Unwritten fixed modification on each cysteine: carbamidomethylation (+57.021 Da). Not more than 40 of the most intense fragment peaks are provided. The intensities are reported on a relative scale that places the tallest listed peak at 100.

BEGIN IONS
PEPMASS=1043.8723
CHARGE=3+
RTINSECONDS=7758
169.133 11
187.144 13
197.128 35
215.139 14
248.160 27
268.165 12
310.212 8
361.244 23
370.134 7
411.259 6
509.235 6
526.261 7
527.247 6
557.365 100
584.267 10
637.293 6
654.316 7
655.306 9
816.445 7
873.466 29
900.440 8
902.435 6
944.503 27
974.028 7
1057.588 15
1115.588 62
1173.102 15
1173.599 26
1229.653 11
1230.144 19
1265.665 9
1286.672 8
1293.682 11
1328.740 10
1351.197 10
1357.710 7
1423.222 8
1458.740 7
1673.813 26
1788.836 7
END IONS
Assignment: LTAGSNGALDPADFDRTVGTLLAGGSDPVITK - highly likely, 90%
Modified residues: none
Formula: C135H221N37O48
Error: -1.2 ppm
Intensity explained: 82%
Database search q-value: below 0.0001
From protein: Thiamine pyrimidine synthase (SPO1788, Q5LSI0)
Residues: 317-348
Protein's organism: Ruegeria pomeroyi
Fragment annotation: y5 = 557.365, y22++ = 1115.588, b2-H2O = 197.128, y9 = 873.466, y10 = 944.503, y2 = 248.160, y23++ isotope = 1173.599, y3 = 361.244, y24++ isotope = 1230.144, y23++ = 1173.102, y11 = 1057.588, b2 = 215.139, a2 = 187.144, b3-H2O = 268.165, y24++ = 1229.653, y26++ = 1293.682, y14 = 1328.740, b7-NH3 = 584.267, b8-NH3 = 655.306, b10 = 900.440, PVI internal = 310.212, b6-H2O = 526.261, y19++ = 974.028, b8-H2O = 654.316, y8 = 816.445, b6-NH3 = 527.247, PVIT internal = 411.259

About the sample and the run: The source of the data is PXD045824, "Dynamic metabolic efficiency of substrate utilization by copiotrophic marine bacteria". Species in the dataset: Alteromonas macleodii and Ruegeria pomeroyi DSS-3. Sample details: strain: DSS-3; material: cells; medium: acetate. Digestion protease: trypsin. The spectra were recorded on Orbitrap Fusion.